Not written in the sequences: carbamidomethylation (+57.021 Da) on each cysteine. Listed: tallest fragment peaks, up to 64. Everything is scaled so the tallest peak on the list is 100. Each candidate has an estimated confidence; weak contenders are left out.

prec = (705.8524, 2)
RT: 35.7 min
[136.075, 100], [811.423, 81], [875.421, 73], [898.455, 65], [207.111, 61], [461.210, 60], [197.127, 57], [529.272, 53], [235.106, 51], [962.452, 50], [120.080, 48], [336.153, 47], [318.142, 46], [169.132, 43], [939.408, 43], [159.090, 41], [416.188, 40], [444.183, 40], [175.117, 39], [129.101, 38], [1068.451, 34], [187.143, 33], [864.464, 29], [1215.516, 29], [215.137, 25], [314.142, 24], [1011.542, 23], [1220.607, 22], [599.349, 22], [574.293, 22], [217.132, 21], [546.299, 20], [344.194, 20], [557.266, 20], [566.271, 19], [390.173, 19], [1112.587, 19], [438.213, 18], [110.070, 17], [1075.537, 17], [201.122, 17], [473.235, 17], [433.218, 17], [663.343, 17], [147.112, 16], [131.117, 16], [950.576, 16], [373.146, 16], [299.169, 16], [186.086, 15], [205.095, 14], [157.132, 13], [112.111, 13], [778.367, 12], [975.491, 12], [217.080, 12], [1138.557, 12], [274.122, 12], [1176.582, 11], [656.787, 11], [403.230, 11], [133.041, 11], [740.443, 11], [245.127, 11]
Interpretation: AYTLSPDVLEM(ox)R 99%
PTMs: oxidation on M11 | Elemental formula: C61H99N15O21S | Intensity explained: 43% | Backbone bonds with an ion: 7 of 11 | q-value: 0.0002
Explained peaks:
[136.075, 100] <imm. Y>, [811.423, 81] <y7-CH4SO>, [875.421, 73] <y7>, [898.455, 65] <y8-CH4SO>, [207.111, 61] <a2>, [461.210, 60] <?>, [197.127, 57] <?>, [529.272, 53] <y9-H2O^2>, [235.106, 51] <b2>, [962.452, 50] <y8>, [120.080, 48] <?>, [336.153, 47] <b3>, [318.142, 46] <b3-H2O>, [169.132, 43] <?>, [939.408, 43] <?>, [159.090, 41] <?>, [416.188, 40] <?>, [444.183, 40] <?>, [175.117, 39] <y1>, [129.101, 38] <?>, [1068.451, 34] <?>, [187.143, 33] <?>, [864.464, 29] <?>, [1215.516, 29] <?>, [215.137, 25] <?>, [314.142, 24] <?>, [1011.542, 23] <y9-CH4SO>, [1220.607, 22] <?>, [599.349, 22] <y5-CH4SO>, [574.293, 22] <?>, [217.132, 21] <?>, [546.299, 20] <?>, [344.194, 20] <?>, [557.266, 20] <?>, [566.271, 19] <?>, [390.173, 19] <?>, [1112.587, 19] <y10-CH4SO>, [438.213, 18] <y7^2>, [110.070, 17] <?>, [1075.537, 17] <y9>, [201.122, 17] <?>, [473.235, 17] <?>, [433.218, 17] <?>, [663.343, 17] <y5>, [147.112, 16] <?>, [131.117, 16] <?>, [950.576, 16] <?>, [373.146, 16] <?>, [299.169, 16] <?>, [186.086, 15] <?>, [205.095, 14] <?>, [157.132, 13] <?>, [112.111, 13] <?>, [778.367, 12] <y6>, [975.491, 12] <?>, [217.080, 12] <?>, [1138.557, 12] <?>, [274.122, 12] <?>, [1176.582, 11] <y10>, [656.787, 11] <?>, [403.230, 11] <?>, [133.041, 11] <?>, [740.443, 11] <?>, [245.127, 11] <?>

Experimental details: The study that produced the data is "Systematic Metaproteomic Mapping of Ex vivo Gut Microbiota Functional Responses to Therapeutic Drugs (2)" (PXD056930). Ex vivo fecal microbiota cultured with drugs; proteins trypsin-digested; label-free nanoLC-MS/MS on C18 tip column, 1 h gradient, Orbitrap Exploris 480, DDA top-15 HCD. Recorded for this sample: organism: human gut metagenome; material: feces (ex vivo cultured gut microbiota). Proteolysis: trypsin. Fragmentation by HCD; spectra measured on Orbitrap Exploris 480.